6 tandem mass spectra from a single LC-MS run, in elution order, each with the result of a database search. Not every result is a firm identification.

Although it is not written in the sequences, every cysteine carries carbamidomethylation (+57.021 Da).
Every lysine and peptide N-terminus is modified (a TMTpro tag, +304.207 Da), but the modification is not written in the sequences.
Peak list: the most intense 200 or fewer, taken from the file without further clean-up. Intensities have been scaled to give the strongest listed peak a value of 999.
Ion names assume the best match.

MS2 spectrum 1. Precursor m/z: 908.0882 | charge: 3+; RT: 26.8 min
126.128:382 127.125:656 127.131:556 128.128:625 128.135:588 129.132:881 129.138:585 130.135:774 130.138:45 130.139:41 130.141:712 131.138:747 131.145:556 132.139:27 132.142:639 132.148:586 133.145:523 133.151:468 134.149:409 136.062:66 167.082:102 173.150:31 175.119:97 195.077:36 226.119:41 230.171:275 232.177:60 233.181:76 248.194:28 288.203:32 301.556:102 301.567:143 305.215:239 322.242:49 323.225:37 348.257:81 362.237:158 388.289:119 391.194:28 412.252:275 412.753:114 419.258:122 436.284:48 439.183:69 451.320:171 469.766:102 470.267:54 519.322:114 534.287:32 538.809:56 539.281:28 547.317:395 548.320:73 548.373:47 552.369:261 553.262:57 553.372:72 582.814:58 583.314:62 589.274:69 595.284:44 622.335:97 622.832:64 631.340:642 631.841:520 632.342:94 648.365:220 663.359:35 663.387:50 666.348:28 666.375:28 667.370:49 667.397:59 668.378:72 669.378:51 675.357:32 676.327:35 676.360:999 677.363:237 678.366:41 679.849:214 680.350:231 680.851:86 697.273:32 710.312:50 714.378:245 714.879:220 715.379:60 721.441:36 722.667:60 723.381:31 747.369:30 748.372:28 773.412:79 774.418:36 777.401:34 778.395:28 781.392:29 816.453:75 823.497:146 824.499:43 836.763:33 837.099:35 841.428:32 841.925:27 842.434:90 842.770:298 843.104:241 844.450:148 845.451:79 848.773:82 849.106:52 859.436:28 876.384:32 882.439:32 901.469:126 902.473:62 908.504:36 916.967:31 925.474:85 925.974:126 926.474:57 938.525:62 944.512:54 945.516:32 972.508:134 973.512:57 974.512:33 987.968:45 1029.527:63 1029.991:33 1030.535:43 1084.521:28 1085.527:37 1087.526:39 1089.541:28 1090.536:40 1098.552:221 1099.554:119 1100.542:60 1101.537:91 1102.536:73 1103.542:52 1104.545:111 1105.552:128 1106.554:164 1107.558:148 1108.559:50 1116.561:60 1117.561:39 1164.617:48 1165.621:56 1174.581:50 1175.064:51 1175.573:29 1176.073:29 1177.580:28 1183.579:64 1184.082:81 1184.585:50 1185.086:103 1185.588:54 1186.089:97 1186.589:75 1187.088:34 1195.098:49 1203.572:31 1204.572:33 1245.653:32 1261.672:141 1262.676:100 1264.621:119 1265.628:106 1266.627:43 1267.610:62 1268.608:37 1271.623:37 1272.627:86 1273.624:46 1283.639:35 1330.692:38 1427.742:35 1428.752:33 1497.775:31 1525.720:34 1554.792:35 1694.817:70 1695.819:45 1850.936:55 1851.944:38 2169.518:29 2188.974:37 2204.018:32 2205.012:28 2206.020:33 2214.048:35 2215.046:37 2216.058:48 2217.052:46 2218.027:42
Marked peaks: y(1) (451.320), b(1) (362.237), b(2) (419.258), b(3) (547.317), b(4) (676.360), b(5) (773.412), b(6) (844.450), b(7) (901.469), b(8) (972.508), b(9) (1029.527), b(10) (1116.561), y(8)-H3PO4++ (622.335), b(10)-H2O (1098.552), a(3) (519.322), a(4) (648.365), a(6) (816.453), a(8) (944.512), int(PAG) (226.119), int(PPED) (439.183), int(PPEDR) (595.284), int(PPEDRN[+0.9840]) (710.312), tag ion (305.215), reporter (126.128), reporter (127.125), reporter (127.131), reporter (128.128), reporter (128.135), reporter (129.132), reporter (129.138), reporter (130.135), reporter (130.138), reporter (130.139), reporter (130.141), reporter (131.138), reporter (131.145), reporter (132.139), reporter (132.142), reporter (132.148), reporter (133.145), reporter (133.151), reporter (134.149), b(3) 13C (548.320), y(8)-H3PO4++ 13C (622.832), b(4) 13C (677.363), b(4) 13C2 (678.366), b(5) 13C (774.418), b(6) 13C (845.451), b(7) 13C (902.473), a(8) 13C (945.516), b(8) 13C (973.512), b(8) 13C2 (974.512), b(9) 13C (1030.535), b(10)-H2O 13C (1099.554), b(10) 13C (1117.561)
Putative peptide: GGQEPAGAGSPS[+79.9663]PPEDRN[+0.9840]T[+79.9663]K picked at isotope +1 (65%) or GGQEPAGAGS[+79.9663]PS[+79.9663]PPEDRNTK picked at isotope +2 (20%)
Source protein: Protocadherin 1 (Pcdh1, F7BJK1)
Residues: 1001-1020
Taxon: Mus musculus

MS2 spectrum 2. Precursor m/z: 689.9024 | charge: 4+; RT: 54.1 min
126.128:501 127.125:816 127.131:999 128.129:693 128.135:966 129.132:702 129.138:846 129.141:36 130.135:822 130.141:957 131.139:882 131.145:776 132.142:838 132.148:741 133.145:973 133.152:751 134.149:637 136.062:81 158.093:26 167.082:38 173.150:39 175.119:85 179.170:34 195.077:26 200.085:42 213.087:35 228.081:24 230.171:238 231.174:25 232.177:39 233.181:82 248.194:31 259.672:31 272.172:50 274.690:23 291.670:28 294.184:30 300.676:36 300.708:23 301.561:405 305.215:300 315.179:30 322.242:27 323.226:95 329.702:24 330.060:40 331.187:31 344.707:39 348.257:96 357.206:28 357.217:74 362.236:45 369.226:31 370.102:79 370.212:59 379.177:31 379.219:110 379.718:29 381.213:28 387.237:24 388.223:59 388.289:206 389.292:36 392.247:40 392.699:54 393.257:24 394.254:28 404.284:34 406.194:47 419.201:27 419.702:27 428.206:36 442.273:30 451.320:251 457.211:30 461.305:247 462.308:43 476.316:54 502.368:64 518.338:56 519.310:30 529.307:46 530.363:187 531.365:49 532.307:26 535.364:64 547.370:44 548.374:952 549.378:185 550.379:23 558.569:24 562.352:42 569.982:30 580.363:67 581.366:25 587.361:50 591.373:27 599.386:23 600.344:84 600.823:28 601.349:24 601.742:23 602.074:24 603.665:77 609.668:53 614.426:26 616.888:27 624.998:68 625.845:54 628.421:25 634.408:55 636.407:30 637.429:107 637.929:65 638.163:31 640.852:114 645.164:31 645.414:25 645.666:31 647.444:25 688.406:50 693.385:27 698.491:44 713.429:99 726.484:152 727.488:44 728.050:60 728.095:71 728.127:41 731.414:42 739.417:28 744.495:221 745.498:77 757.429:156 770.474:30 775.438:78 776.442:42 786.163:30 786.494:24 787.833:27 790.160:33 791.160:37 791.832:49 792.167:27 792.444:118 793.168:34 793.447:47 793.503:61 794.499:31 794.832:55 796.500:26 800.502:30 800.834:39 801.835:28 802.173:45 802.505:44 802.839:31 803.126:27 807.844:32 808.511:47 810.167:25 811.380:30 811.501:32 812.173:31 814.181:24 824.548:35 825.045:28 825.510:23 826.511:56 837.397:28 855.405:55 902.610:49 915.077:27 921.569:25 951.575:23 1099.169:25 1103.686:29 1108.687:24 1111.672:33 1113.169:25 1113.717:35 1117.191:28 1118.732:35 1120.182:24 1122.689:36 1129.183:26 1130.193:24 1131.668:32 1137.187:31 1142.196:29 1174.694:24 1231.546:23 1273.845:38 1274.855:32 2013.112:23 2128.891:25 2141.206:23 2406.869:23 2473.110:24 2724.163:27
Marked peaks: y(1) (451.320), y(2) (548.374), y(2)++ (274.690), y(3) (647.444), y(4) (744.495), y(6) (1273.845), y(6)++ (637.429), y(8)+++ (601.742), b(1) (362.236), b(2) (518.338), b(2)++ (259.672), y(2)-H2O (530.363), y(4)-H2O (726.484), b(3)-H3PO4 (587.361), b(3)-H3PO4++ (294.184), b(4)-H3PO4++ (344.707), b(5)-H3PO4 (855.405), b(5)-H3PO4++ (428.206), tag ion (305.215), reporter (126.128), reporter (127.125), reporter (127.131), reporter (128.129), reporter (128.135), reporter (129.132), reporter (129.138), reporter (129.141), reporter (130.135), reporter (130.141), reporter (131.139), reporter (131.145), reporter (132.142), reporter (132.148), reporter (133.145), reporter (133.152), reporter (134.149), y(2)-H2O 13C (531.365), y(2) 13C (549.378), y(2) 13C2 (550.379), y(8)+++ 13C (602.074), y(6)++ 13C (637.929), y(4)-H2O 13C (727.488), y(4) 13C (745.498), y(6) 13C (1274.855)
Putative peptide: GRS[+79.9663]TS[+79.9663]PKPKPVPK picked at isotope +1 (90%)
Modifications: phosphorylation on S3 and phosphorylation on S5
Source protein: E3 ubiquitin-protein ligase MYCBP2 (Mycbp2, Q7TPH6)
Residues: 2966-2978
Taxon: Mus musculus

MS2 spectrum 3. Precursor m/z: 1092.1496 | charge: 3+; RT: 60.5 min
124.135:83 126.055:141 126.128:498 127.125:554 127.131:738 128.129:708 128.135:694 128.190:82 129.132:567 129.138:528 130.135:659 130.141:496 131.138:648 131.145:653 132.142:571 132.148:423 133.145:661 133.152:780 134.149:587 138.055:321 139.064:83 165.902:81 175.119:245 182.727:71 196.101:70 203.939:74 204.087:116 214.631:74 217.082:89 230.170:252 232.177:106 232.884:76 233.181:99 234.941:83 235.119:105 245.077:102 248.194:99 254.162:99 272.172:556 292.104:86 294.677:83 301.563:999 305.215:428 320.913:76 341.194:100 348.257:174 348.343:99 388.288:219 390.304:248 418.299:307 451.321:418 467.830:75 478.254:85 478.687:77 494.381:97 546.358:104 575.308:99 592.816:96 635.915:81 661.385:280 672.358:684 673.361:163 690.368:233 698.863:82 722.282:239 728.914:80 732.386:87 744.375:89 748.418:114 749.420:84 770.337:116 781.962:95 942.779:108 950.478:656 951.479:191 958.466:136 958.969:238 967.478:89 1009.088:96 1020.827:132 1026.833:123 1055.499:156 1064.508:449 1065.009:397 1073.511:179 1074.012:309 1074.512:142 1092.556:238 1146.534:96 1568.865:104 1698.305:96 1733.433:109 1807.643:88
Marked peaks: y(1) (175.119), y(2) (272.172), y(6) (770.337), b(1) (418.299), b(2) (546.358), b(3) (661.385), b(4) (748.418), b(6) (950.478), y(2)-H2O (254.162), y(3)-H3PO4 (341.194), y(4)-H3PO4 (478.254), y(5)-H3PO4 (575.308), y(6)-H3PO4 (672.358), a(1) (390.304), tag ion (305.215), reporter (126.128), reporter (127.125), reporter (127.131), reporter (128.129), reporter (128.135), reporter (129.132), reporter (129.138), reporter (130.135), reporter (130.141), reporter (131.138), reporter (131.145), reporter (132.142), reporter (132.148), reporter (133.145), reporter (133.152), reporter (134.149), y(6)-H3PO4 13C (673.361), b(4) 13C (749.420), b(6) 13C (951.479)
Putative peptide: LQDSSDPDTGSEEEVSSRLS[+79.9663]PPHS[+79.9663]PR picked at isotope +1 (45%) or LQDSS[+79.9663]DPDTGSEEEVSSRLSPPHS[+79.9663]PR picked at isotope +1 (25%) or LQDSSDPDT[+79.9663]GSEEEVSSRLSPPHS[+79.9663]PR picked at isotope +1 (5%)
The peaks do not settle the modification site.

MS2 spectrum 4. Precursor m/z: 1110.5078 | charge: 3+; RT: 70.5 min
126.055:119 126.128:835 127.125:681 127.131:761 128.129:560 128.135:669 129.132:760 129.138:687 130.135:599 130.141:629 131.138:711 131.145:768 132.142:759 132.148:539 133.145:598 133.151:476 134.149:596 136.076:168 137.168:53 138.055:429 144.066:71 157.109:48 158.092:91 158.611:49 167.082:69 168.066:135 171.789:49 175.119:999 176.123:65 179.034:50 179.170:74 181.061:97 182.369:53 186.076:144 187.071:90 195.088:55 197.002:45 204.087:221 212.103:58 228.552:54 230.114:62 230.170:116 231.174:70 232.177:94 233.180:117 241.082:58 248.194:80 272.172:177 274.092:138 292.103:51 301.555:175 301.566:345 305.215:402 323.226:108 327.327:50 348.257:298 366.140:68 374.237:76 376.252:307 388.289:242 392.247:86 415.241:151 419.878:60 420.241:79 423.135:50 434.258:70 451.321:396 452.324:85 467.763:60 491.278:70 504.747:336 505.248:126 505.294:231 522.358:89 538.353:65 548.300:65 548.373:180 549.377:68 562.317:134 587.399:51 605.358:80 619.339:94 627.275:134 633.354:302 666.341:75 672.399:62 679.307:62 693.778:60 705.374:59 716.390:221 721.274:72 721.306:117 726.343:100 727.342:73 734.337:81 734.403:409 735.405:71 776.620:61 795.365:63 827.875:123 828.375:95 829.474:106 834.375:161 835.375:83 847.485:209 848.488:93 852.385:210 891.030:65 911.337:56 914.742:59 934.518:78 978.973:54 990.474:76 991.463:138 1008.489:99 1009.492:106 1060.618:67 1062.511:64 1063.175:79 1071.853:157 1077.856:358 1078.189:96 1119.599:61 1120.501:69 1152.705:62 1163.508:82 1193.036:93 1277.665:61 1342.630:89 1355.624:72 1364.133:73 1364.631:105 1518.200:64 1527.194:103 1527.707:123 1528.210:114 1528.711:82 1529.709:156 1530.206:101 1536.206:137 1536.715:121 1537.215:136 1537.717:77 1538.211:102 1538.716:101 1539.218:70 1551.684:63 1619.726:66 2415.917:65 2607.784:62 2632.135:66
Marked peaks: y(1) (175.119), y(5) (627.275), y(6) (726.343), b(1) (376.252), b(2) (505.294), b(3) (562.317), b(4) (633.354), b(5) (734.403), b(6) (847.485), b(7) (934.518), b(9) (1119.599), b(11) (1277.665), y(1)-H2O (157.109), y(1)-NH3 (158.092), y(7)-H3PO4 (795.365), y(8)-H3PO4 (852.385), y(9)-H3PO4 (1008.489), y(9)-H3PO4++ (504.747), y(16)-H3PO4++ (827.875), b(5)-H2O (716.390), b(6)-H2O (829.474), b(25)-H2O++ (1342.630), a(1) (348.257), a(4) (605.358), int(GAT-H2O) (212.103), int(GAT) (230.114), Y immonium (136.076), tag ion (305.215), reporter (126.128), reporter (127.125), reporter (127.131), reporter (128.129), reporter (128.135), reporter (129.132), reporter (129.138), reporter (130.135), reporter (130.141), reporter (131.138), reporter (131.145), reporter (132.142), reporter (132.148), reporter (133.145), reporter (133.151), reporter (134.149), y(1) 13C (176.123), y(9)-H3PO4++ 13C (505.248), y(6) 13C (727.342), b(5) 13C (735.405), y(16)-H3PO4++ 13C (828.375), b(6) 13C (848.488), y(9)-H3PO4 13C (1009.492)
Putative peptide: AEGATLSNATGAVESTSQAGDRGS[+79.9663]VSSYDR picked at isotope +1 (90%)
Modifications: phosphorylation on S24
Source protein: Protein kinase C and casein kinase substrate in neurons protein 1 (Pacsin1, Q61644)
Residues: 320-349
Taxon: Mus musculus

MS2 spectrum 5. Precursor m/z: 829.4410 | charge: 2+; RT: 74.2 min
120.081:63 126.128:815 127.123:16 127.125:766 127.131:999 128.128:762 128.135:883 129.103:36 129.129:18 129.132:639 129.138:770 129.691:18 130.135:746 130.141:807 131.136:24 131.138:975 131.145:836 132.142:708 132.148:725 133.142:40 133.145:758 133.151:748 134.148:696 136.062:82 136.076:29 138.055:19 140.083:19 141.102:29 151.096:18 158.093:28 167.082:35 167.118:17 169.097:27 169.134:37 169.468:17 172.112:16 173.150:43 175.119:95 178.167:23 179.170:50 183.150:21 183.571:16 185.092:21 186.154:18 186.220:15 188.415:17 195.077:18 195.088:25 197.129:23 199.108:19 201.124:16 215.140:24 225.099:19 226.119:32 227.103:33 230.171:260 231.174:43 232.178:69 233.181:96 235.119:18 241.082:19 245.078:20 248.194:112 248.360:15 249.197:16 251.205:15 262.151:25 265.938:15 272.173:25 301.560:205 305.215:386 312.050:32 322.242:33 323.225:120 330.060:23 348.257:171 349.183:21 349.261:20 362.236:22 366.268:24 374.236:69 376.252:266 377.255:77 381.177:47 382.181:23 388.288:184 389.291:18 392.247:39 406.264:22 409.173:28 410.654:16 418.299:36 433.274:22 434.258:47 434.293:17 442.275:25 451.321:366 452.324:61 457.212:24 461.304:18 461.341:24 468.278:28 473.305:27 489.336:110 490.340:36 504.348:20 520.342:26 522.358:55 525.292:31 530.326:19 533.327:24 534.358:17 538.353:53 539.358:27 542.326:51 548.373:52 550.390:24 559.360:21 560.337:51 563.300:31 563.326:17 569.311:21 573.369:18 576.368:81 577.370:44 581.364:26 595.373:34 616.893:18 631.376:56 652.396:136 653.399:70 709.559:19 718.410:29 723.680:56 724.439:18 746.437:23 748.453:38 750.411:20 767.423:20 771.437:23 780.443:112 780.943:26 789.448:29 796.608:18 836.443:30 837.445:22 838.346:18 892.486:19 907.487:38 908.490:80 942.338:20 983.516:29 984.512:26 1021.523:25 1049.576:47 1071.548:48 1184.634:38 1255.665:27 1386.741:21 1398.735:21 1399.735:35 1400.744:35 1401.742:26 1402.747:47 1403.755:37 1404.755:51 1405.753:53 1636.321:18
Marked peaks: y(1) (451.321), y(2) (538.353), y(3) (595.373), y(4) (652.396), y(5) (767.423), b(1) (376.252), b(2) (489.336), b(3) (576.368), y(1)-NH3 (434.293), y(2)-H2O (520.342), y(6)-H3PO4 (836.443), y(7)-H3PO4 (983.516), b(6)-H3PO4 (907.487), b(8)-H3PO4 (1021.523), a(1) (348.257), a(2) (461.341), a(3) (548.373), F immonium (120.081), tag ion (305.215), reporter (126.128), reporter (127.123), reporter (127.125), reporter (127.131), reporter (128.128), reporter (128.135), reporter (129.129), reporter (129.132), reporter (129.138), reporter (130.135), reporter (130.141), reporter (131.136), reporter (131.138), reporter (131.145), reporter (132.142), reporter (132.148), reporter (133.142), reporter (133.145), reporter (133.151), reporter (134.148), a(1) 13C (349.261), b(1) 13C (377.255), y(1) 13C (452.324), b(2) 13C (490.340), y(2) 13C (539.358), b(3) 13C (577.370), y(4) 13C (653.399), y(6)-H3PO4 13C (837.445), b(6)-H3PO4 13C (908.490), y(7)-H3PO4 13C (984.512)
Putative peptide: ALSFS[+79.9663]DGGSK picked at isotope +1 (90%)
Modifications: phosphorylation on S5
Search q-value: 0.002
Source protein: Leucine zipper putative tumor suppressor 1 (Lzts1, P60853)
Residues: 229-238
Taxon: Mus musculus

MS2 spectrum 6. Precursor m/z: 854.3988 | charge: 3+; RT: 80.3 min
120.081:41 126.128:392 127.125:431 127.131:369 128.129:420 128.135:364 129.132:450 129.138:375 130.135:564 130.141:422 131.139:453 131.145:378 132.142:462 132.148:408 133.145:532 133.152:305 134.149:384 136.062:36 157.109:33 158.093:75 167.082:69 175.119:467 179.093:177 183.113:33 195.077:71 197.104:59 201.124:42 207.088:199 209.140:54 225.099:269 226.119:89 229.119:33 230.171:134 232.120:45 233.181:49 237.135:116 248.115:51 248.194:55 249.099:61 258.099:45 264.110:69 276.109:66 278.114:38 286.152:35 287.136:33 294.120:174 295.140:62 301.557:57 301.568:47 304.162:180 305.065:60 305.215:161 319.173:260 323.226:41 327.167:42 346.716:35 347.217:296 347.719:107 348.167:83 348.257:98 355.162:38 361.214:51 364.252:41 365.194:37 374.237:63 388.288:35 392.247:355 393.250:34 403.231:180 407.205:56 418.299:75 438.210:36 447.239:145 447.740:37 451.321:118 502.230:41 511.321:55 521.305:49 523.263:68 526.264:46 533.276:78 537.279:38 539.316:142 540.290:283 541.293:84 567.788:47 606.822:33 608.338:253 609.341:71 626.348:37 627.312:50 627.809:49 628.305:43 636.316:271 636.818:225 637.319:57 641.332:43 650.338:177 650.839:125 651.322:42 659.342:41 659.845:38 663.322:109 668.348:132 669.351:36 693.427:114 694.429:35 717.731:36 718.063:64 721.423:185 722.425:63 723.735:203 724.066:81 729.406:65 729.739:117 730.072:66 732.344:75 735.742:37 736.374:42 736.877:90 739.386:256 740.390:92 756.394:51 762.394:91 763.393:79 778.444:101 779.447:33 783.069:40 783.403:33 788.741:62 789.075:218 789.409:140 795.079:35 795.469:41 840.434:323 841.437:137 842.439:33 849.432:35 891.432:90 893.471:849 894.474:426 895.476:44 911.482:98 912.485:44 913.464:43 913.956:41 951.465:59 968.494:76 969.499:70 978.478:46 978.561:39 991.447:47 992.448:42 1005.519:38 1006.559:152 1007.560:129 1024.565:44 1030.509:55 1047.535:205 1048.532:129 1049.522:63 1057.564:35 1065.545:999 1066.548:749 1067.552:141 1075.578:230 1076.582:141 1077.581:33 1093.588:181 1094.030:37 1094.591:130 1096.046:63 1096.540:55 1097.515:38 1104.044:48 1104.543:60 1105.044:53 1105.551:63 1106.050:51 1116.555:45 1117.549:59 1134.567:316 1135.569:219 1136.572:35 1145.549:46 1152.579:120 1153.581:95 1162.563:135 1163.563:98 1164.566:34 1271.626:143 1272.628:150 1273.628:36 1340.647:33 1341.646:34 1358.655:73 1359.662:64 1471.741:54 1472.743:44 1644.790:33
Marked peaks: y(1) (175.119), y(2) (304.162), y(3) (403.231), y(4) (540.290), y(5) (668.348), y(6) (739.386), y(7) (840.434), y(8) (968.494), y(9) (1065.545), y(9)++ (533.276), b(1) (392.247), b(2) (539.316), b(6) (991.447), y(1)-H2O (157.109), y(1)-NH3 (158.093), y(2)-H2O (286.152), y(2)-NH3 (287.136), y(4)-NH3 (523.263), y(5)-H2O (650.338), y(5)-NH3 (651.322), y(8)-NH3 (951.465), y(9)-H2O (1047.535), y(10)-H3PO4 (1134.567), y(10)-H3PO4++ (567.788), y(11)-H3PO4 (1271.626), y(11)-H3PO4++ (636.316), y(12)-H3PO4 (1358.655), y(13)-H3PO4 (1471.741), y(13)-H3PO4++ (736.374), b(2)-H2O (521.305), b(3)-H3PO4 (608.338), b(4)-H3PO4 (721.423), b(5)-H3PO4 (778.444), b(6)-H3PO4 (893.471), b(7)-H3PO4 (1006.559), b(8)-H3PO4 (1093.588), a(1) (364.252), a(2) (511.321), int(LS-H2O) (183.113), int(SH-CO) (197.104), int(LS) (201.124), int(SH-H2O) (207.088), int(HV-CO) (209.140), int(SH) (225.099), int(PQ) (226.119), int(DL) (229.119), int(HV) (237.135), int(HS[+79.9663]) (305.065), int(PQT) (327.167), int(QHV) (365.194), int(TAQH) (438.210), int(PQTAQ) (526.264), int(PQTAQH) (663.322), F immonium (120.081), tag ion (305.215), reporter (126.128), reporter (127.125), reporter (127.131), reporter (128.129), reporter (128.135), reporter (129.132), reporter (129.138), reporter (130.135), reporter (130.141), reporter (131.139), reporter (131.145), reporter (132.142), reporter (132.148), reporter (133.145), reporter (133.152), reporter (134.149), b(1) 13C (393.250), y(4) 13C (541.293), b(3)-H3PO4 13C (609.341), y(11)-H3PO4++ 13C (636.818), y(11)-H3PO4++ 13C2 (637.319), y(5) 13C (669.351), b(4)-H3PO4 13C (722.425), y(13)-H3PO4++ 13C (736.877), y(6) 13C (740.390), b(5)-H3PO4 13C (779.447), y(7) 13C (841.437), y(7) 13C2 (842.439), b(6)-H3PO4 13C (894.474), b(6)-H3PO4 13C2 (895.476), y(8) 13C (969.499), b(6) 13C (992.448), b(7)-H3PO4 13C (1007.560), y(9)-H2O 13C (1048.532), y(9) 13C (1066.548), y(9) 13C2 (1067.552), b(8)-H3PO4 13C (1094.591), y(10)-H3PO4 13C (1135.569), y(10)-H3PO4 13C2 (1136.572), y(11)-H3PO4 13C (1272.628), y(11)-H3PO4 13C2 (1273.628), y(12)-H3PO4 13C (1359.662), y(13)-H3PO4 13C (1472.743)
Putative peptide: SFS[+79.9663]LGDLSHS[+79.9663]PQTAQHVER picked at isotope +1 (90%)
Modifications: phosphorylation on S3 and phosphorylation on S10
Source protein: Coiled-coil domain-containing protein 177 (Ccdc177, Q3UHB8)
Residues: 301-319
Taxon: Mus musculus

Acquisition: organism=Mus musculus. Brain proteome and phosphoproteome of APP knock-in (NL-G-F) mice were profiled with TMT labelling and compared with wild type controls to understand molecular changes in amyloid pathology. Sample conditions: material: brain. Protease for the digest: trypsin. Fragmentation by HCD; spectra measured on Q Exactive HF.